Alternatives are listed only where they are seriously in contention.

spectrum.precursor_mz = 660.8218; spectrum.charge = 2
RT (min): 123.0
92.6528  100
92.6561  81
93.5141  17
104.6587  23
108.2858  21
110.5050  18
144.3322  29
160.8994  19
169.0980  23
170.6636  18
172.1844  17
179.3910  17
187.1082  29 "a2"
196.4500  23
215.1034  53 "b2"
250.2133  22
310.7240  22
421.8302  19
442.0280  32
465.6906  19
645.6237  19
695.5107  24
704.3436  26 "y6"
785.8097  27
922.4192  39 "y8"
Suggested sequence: DVLASMEAELDK, 90%
Calculated monoisotopic mass: 1319.6279 Da
Intensity explained: 20%
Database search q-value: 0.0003
Precursor neutral mass: 1319.629 Da
Order taken from the database: D1-V2, L3-A4, S5-M6, E7-K12

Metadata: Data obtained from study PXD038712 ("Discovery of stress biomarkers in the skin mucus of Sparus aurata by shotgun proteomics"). organism=Sparus aurata. Conditions of this sample: material: skin mucus; treatment: hypoxia. Proteolytic enzyme: trypsin. The instrument in this experiment was Q Exactive.